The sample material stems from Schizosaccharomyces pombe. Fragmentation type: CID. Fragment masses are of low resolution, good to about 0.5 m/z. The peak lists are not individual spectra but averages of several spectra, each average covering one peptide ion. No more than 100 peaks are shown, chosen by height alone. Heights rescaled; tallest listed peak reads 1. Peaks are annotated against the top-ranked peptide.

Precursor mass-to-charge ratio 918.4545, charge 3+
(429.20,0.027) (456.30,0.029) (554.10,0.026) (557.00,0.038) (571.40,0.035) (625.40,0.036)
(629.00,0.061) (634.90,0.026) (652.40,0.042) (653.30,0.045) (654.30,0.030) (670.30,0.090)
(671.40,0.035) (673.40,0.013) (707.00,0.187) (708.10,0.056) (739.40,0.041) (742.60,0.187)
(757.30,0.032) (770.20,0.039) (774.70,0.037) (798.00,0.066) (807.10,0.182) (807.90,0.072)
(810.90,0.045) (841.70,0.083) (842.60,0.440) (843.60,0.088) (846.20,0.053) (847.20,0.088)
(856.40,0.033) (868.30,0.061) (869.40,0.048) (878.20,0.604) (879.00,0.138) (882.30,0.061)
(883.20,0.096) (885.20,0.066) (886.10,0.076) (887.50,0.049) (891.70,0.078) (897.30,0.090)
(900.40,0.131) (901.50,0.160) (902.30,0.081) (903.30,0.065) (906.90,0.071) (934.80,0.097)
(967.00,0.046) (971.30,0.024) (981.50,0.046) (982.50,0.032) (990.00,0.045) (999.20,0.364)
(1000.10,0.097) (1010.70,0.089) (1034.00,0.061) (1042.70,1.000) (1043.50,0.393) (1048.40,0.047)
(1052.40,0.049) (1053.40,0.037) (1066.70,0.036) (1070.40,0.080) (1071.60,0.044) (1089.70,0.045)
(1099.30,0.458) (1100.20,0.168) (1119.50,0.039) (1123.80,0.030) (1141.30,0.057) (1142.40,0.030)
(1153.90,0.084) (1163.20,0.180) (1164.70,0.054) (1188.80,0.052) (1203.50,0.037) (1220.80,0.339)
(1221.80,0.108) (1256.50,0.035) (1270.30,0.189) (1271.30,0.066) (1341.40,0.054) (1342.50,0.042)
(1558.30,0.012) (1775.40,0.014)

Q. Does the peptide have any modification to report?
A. Yes. Modification entry: oxidation on M18.

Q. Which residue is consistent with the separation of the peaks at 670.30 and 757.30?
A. Observed 87.00, residue mass 87.03, matched to serine (S).

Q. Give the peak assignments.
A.
901.50 y(7)
1048.40 y(8) +M(+15.99)
1119.50 y(9) +A
1256.50 y(10) +H
707.00 y(12)²⁺ +GV
742.60 y(13)²⁺ +A
807.10 y(14)²⁺ +E
842.60 y(15)²⁺ +A
878.20 y(16)²⁺ +A
934.80 y(17)²⁺ +I
1042.70 y(19)²⁺ +SE
1099.30 y(20)²⁺ +L
1163.20 y(21)²⁺ +Q
1220.80 y(22)²⁺ +D
847.20 y(23)³⁺ +V
429.20 b(4)
557.00 b(5) +Q
670.30 b(6) +L
757.30 b(7) +S
1070.40 b(10) +EIA
1141.30 b(11) +A
1341.40 b(13) +EA
883.20 y(7)-H2O
1153.90 y(21)-H2O²⁺
868.30 b(8)-H2O
1052.40 b(10)-H2O
999.20 y(18)²⁺ or b(9)
1270.30 y(23)²⁺ or b(12)
1071.60 b(10) iso1
1142.40 b(11) iso1
1342.50 b(13) iso1

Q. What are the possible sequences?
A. VDVDQLSEIAAEAGVHAM(+15.99)PSFFLYK
Estimated confidence: 0.99

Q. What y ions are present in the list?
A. y7, y8, y9, y10, y12, y13, y14, y15, y16, y17, y19, y20, y21, y22 and y23.

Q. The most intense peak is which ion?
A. The signal at m/z 1042.70 corresponds to y(19)²⁺, namely the last 19 residues (SEIAAEAGVHAMPSFFLYK), charge 2+.

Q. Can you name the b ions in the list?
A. b4, b5, b6, b7, b10, b11 and b13.